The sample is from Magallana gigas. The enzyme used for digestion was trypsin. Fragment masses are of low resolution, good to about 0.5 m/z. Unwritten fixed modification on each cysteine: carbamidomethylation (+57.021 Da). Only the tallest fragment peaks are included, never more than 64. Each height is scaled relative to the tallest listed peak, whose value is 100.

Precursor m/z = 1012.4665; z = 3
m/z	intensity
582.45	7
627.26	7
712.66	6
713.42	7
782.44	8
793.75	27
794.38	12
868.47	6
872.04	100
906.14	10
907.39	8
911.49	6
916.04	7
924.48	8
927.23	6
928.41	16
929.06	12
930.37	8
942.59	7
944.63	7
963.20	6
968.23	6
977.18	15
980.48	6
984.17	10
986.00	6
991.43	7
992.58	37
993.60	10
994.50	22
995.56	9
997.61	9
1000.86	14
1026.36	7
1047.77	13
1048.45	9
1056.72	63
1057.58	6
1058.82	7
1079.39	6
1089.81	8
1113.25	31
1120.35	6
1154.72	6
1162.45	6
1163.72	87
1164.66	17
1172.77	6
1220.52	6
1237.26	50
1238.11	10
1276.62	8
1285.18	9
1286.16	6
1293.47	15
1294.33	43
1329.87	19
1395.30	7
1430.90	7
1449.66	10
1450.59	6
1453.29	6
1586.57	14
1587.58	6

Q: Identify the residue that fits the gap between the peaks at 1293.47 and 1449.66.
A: The gap amounts to 156.19; the matching residue is arginine (R) at residue mass 156.10.

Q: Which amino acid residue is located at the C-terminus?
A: R, that is, arginine.

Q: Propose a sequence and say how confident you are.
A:
1. MDMANFTIQQIRPYCQQQSVEYER [0.99]

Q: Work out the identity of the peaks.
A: 782.44 [y6] | 1586.57 [y12] | 793.75 [y12(2+)] | 872.04 [y13(2+)] | 928.41 [y14(2+)] | 992.58 [y15(2+)] | 1056.72 [y16(2+)] | 1113.25 [y17(2+)] | 1163.72 [y18(2+)] | 1237.26 [y19(2+)] | 1294.33 [y20(2+)] | 1329.87 [y21(2+)] | 1395.30 [y22(2+)] | 1293.47 [b11] | 1449.66 [b12] | 1220.52 [b20(2+)] | 924.48 [b8 or y22-H2O(3+)] | 1285.18 [b21(2+) or y20-H2O(2+)] | 1450.59 [b12 iso1] | 1587.58 [y12 iso1]

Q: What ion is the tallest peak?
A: That's y13(2+) at m/z 872.04, in other words the last 13 residues (RPYCQQQSVEYER), charge 2+.

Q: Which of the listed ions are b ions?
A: b11, b12 and b20.